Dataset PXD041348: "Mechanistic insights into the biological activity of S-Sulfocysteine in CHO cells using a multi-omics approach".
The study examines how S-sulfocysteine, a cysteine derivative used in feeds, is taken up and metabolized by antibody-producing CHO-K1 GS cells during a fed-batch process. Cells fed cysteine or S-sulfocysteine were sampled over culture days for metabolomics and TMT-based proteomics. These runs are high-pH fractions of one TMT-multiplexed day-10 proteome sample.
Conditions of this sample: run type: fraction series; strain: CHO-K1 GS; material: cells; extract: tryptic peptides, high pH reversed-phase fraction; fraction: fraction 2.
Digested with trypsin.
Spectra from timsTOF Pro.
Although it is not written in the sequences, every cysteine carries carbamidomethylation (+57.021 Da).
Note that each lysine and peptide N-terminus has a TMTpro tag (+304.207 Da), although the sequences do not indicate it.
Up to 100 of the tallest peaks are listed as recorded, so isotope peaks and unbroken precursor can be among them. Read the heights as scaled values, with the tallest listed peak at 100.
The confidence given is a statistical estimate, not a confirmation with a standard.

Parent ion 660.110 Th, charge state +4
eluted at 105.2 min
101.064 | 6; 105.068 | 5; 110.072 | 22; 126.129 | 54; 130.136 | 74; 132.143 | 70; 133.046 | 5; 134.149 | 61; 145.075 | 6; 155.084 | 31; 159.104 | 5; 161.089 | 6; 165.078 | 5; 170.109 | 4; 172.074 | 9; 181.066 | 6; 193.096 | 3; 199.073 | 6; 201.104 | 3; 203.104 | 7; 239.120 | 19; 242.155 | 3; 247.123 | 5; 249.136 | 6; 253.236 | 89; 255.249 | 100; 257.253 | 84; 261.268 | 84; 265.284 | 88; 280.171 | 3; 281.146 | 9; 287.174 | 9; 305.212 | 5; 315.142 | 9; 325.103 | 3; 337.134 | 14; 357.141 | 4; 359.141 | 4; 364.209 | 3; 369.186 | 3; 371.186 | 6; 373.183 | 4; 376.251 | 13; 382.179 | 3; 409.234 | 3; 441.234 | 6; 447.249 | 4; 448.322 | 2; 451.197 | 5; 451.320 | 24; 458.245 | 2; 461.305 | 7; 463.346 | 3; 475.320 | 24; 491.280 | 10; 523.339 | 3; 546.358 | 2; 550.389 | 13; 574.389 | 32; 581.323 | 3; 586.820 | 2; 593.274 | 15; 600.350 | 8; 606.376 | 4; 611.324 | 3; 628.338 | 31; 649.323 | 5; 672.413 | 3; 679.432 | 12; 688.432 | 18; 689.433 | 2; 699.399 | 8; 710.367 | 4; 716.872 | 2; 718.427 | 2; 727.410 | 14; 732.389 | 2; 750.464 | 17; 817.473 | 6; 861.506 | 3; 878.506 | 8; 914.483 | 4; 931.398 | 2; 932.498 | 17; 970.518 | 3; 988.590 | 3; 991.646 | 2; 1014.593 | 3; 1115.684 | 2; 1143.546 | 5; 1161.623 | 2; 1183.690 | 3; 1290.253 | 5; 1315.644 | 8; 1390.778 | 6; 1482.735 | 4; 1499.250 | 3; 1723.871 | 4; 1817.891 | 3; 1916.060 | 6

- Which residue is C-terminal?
  Lysine (K)

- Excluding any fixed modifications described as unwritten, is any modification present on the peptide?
  Nope.

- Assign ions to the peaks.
  451.32 is y1 +K, 550.39 is y2 +V, 679.43 is y3 +E, 750.46 is y4 +A, 376.25 is b1 +A, 475.32 is b2 +V, 574.39 is b3 +V, 688.43 is b4 +N, 817.47 is b5 +E, 932.50 is b6 +D, 861.51 is y5-NH3, 914.48 is b6-H2O, 1315.64 is b10-NH3, 305.21 is whole tag, 126.13 is tag reporter, 130.14 is tag reporter, 132.14 is tag reporter, 134.15 is tag reporter, 689.43 is b4 isotope

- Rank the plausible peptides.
  AVVNEDTQGNVSQLQAEVK
Posterior probability: 99%
Could also be: none close

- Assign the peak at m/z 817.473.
  m/z 817.473 is labelled b5, which refers to the first 5 residues (AVVNE), charge 1+.